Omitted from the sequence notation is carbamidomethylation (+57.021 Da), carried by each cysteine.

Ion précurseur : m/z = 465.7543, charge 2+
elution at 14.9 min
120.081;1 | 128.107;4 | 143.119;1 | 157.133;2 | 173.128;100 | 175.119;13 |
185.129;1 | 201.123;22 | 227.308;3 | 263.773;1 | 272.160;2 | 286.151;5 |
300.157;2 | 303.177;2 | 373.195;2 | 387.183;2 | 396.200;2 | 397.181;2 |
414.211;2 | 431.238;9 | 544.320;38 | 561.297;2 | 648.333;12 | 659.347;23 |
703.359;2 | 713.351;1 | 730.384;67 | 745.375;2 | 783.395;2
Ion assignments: 157.133 int(LA-CO); 173.128 a2; 175.119 y1; 185.129 int(LA); 201.123 b2; 272.160 b3; 286.151 y2-NH3; 300.157 int(LAD); 303.177 y2; 387.183 b4; 414.211 y3-NH3; 431.238 y3; 544.320 y4; 659.347 y5; 713.351 y6-NH3; 730.384 y6
First choice: SLADIQQR
ID confidence: confident
Modified residues: none; Chemical formula: C38H67N13O14; Calculated monoisotopic mass: 929.4930 Da; Explained intensity: 89%; Cleavages seen: 6 of 7; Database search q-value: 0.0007; Protein: Chaperone protein HscA (hscA, P0A6Z2); Residues whose order the peaks leave open: S1-L2

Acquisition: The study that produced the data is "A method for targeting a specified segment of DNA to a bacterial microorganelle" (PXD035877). Source species: Escherichia coli. Sample details: strain: JW0336 (Keio collection, lacI deletion); material: affinity-purified Pdu microcompartments; treatment: L-arabinose induction; dose: 0.4% L-arabinose; time: 1 h induction; medium: M9 minimal medium with 0.2% glucose; extract: SDS-PAGE gel band tryptic digest; method: nanoLC C18, solariX XR FT-ICR, HCD MS/MS. The digestion used trypsin. Fragmentation: HCD.